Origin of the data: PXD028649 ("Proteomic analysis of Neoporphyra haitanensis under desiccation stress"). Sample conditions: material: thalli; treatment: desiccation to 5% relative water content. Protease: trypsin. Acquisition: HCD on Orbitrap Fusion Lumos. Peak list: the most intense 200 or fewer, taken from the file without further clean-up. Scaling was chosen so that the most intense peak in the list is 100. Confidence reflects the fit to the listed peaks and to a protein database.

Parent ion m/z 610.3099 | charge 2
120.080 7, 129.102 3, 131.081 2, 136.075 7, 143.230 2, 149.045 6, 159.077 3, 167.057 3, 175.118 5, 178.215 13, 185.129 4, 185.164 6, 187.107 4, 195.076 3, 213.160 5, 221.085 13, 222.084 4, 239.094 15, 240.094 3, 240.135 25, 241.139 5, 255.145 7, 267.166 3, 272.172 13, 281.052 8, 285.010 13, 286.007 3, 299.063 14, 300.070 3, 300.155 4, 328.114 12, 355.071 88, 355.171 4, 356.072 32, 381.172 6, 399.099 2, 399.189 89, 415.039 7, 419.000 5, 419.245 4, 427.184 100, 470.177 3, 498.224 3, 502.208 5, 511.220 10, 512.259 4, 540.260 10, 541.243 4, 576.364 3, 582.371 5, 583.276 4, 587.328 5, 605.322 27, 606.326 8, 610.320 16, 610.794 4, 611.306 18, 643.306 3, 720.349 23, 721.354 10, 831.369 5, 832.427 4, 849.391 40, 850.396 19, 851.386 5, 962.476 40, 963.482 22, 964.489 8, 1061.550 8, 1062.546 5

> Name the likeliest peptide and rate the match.
  GTVLEDWFPR 99%

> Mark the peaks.
y6+ (849.391), y7+ (962.476), y4+ (605.322), b3-H2O+ (240.135), y5+ (720.349), y7+ iso1 (963.482), y6+ iso1 (850.396), y2+ (272.172), y5+ iso1 (721.354), y7+ iso2 (964.489), y4+ iso1 (606.326), y8+ (1061.550), imm(F) (120.080), y2-NH3+ (255.145), y1+ (175.118), b3-H2O+ iso1 (241.139), y8+ iso1 (1062.546), y3+ (419.245), b2+ (159.077), a2+ (131.081)

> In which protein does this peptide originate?
Uncharacterized protein (I4F81_002540, A0ACC3BQQ7, Pyropia yezoensis), residues 404 to 413; number of other genes with the same peptide: 1.

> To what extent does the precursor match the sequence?
Error +1.6 ppm vs. calculated m/z 610.3089.